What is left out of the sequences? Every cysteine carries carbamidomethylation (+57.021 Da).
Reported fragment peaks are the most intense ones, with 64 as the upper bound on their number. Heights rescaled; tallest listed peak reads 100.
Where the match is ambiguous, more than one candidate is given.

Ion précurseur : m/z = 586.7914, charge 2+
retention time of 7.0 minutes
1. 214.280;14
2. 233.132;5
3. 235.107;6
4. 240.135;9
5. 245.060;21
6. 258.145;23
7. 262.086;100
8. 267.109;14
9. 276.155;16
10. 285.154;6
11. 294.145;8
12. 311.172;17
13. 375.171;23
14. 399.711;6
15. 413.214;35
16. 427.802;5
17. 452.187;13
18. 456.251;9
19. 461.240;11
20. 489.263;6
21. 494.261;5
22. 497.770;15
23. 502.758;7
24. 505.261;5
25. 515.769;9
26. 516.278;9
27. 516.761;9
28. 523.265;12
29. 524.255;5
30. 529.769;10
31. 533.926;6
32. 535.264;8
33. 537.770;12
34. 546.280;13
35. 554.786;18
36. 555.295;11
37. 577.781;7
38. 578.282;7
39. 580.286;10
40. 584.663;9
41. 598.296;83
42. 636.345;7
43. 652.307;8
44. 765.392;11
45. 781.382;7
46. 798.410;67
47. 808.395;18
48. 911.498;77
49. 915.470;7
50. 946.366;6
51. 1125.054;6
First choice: NM[+15.9949]LK[+72.0211]GQHEK (prob. 75%); else something unlisted (prob. 25%)
Measured neutral mass: 1171.568 Da
Marked peaks: y2 = 276.155 | y3 = 413.214 | y5 = 598.296 | y6 = 798.410 | y6(2+) = 399.711 | y7 = 911.498 | y7(2+) = 456.251 | y8(2+) = 529.769 | b2 = 262.086 | b3 = 375.171 | y2-H2O = 258.145 | y4-H2O = 523.265 | y5-H2O = 580.286 | y6-NH3 = 781.382 | y8-CH4SO(2+) = 497.770 | b2-NH3 = 245.060 | b3-CH4SO = 311.172 | precursor-H2O(2+) = 577.781 | precursor-NH3(2+) = 578.282 | int HE = 267.109 | int GQHE = 452.187 | int M[+15.9949]LK[+72.0211] = 461.240

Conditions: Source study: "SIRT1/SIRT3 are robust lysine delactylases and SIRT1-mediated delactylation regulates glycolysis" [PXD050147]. The sample derives from Homo sapiens. Sample details: strain: HepG2; material: cells; health: hepatoblastoma; genotype: SIRT1 knockout; extract: lysine lactylation peptide enrichment (pan anti-Kla). Protease used: trypsin. How were the spectra acquired? On Q Exactive HF, using HCD.